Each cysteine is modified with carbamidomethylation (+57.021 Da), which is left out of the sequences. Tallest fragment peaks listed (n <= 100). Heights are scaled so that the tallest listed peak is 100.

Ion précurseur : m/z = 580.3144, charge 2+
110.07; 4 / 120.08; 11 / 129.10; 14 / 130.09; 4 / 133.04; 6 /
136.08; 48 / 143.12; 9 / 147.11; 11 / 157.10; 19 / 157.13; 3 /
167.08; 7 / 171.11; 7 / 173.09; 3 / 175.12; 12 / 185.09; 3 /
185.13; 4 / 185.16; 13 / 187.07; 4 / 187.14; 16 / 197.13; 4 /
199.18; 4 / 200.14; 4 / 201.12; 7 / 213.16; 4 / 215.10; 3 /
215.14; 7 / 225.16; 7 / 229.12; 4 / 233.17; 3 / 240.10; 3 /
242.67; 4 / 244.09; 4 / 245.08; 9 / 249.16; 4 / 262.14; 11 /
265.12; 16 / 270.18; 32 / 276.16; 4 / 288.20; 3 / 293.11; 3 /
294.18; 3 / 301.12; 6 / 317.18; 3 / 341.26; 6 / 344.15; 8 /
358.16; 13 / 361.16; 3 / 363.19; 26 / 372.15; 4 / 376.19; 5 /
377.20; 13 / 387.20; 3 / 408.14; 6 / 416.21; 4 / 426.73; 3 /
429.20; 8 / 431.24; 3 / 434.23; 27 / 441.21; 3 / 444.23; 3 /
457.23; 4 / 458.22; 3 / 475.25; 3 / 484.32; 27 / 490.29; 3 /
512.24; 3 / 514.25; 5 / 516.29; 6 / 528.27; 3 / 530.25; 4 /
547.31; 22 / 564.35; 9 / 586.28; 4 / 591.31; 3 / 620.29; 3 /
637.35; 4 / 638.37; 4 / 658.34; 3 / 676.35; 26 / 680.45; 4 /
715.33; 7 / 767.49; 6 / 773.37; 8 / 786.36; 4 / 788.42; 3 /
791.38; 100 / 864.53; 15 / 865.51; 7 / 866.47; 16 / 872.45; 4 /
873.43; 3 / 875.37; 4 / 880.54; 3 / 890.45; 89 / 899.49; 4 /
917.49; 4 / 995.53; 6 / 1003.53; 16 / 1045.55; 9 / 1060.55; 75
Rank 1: VGLVDELATDK
Match confidence: near certain, 99%
PTMs: none
Calculated monoisotopic mass: 1158.6132 Da
Error: +0.9 ppm
Share of listed intensity explained: 57%
Interpreted peaks: 147.11 (y1) | 262.14 (y2) | 363.19 (y3) | 434.23 (y4) | 547.31 (y5) | 676.35 (y6) | 791.38 (y7) | 890.45 (y8) | 1003.53 (y9) | 1060.55 (y10) | 157.10 (b2) | 270.18 (b3) | 130.09 (y1-NH3) | 416.21 (y4-H2O) | 658.34 (y6-H2O) | 773.37 (y7-H2O) | 129.10 (a2) | 143.12 (internal-GL-CO) | 157.13 (internal-LA-CO) | 171.11 (internal-GL) | 173.09 (internal-AT) | 185.13 (internal-LA) | 185.16 (internal-LV-CO) | 213.16 (internal-LV) | 215.10 (internal-VD) | 245.08 (internal-DE) | 344.15 (internal-VDE) | 358.16 (internal-DEL) | 429.20 (internal-DELA) | 457.23 (internal-LVDE)
Apparently also in the isolation window: TLNEQECPSVPPVLR, 3+, precursor 580.30. Ions: 175.12 (y1) | 215.14 (b2) | 288.20 (y2) | 458.22 (b4) | 484.32 (y4) | 586.28 (b5) | 680.45 (y6) | 715.33 (b6) | 864.53 (y8)

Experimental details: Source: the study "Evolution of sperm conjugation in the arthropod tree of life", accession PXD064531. Experimental condition: organism: Cuerna striata; material: spermatostyles (pooled from several males); extract: SDS-PAGE gel slice, in-gel tryptic digest; fraction: gel slice 3. The digestion used trypsin. These spectra were measured on Orbitrap Fusion Lumos.